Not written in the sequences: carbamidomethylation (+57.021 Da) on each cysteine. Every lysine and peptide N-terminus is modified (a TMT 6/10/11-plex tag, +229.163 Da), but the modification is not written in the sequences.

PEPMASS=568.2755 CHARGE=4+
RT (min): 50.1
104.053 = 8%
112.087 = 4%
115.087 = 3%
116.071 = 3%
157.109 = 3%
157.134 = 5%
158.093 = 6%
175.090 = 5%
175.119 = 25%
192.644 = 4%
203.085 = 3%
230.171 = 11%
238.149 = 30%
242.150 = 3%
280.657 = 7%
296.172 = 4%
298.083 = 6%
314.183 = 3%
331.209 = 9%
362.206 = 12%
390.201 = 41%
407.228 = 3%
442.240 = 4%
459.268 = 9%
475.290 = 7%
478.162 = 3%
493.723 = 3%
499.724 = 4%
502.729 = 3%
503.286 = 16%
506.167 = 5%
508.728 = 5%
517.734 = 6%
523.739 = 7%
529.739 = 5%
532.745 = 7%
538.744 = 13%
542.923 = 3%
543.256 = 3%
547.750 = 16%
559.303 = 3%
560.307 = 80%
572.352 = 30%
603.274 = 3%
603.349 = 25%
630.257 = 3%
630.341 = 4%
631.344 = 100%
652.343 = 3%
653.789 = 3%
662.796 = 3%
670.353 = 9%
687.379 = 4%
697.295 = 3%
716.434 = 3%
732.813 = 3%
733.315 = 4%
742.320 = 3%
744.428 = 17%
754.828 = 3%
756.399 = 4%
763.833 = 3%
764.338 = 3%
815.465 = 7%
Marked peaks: 631.344 is b4 | 560.307 is b3 | 390.201 is b1 | 572.352 is y5 | 603.349 is a4 | 175.119 is y1 | 744.428 is b5 | 503.286 is b2 | 547.750 is y11^2 | 538.744 is y11-H2O^2 | 362.206 is a1 | 230.171 is intact tag | 331.209 is y3 | 459.268 is y4 | 104.053 is imm. M | 815.465 is b6 | 475.290 is a2 | 158.093 is y1-NH3 | 175.090 is int AM-CO | 442.240 is y4-NH3 | 112.087 is imm. R-NH3 | 764.338 is y15^2+i | 662.796 is y13^2 | 763.833 is y15^2 | 157.109 is y1-H2O | 203.085 is int AM | 716.434 is a5 | 754.828 is y15-H2O^2 | 242.150 is int LQ | 314.183 is y3-NH3 | 653.789 is y13-H2O^2
Best hit: CIGAIAMTEPGAGSDLQGVR, carrying a calcium ion in place of two protons (+37.947 Da) at an undetermined site
ID confidence: high
Organism: Mus musculus

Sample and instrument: Organism: Mus musculus. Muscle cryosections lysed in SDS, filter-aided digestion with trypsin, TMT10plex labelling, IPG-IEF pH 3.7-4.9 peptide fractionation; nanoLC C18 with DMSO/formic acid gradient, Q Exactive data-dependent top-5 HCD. Sample conditions: strain: C57BL/6 background; material: tibialis anterior muscle; health: mixed: healthy and Duchenne muscular dystrophy models; time: 16 weeks of age; multiplexed genotypes: wild type, mdx, mdx52 (3 mice each); fraction: IEF fraction 40. Protease: trypsin. Spectra were recorded on Q Exactive using HCD fragmentation.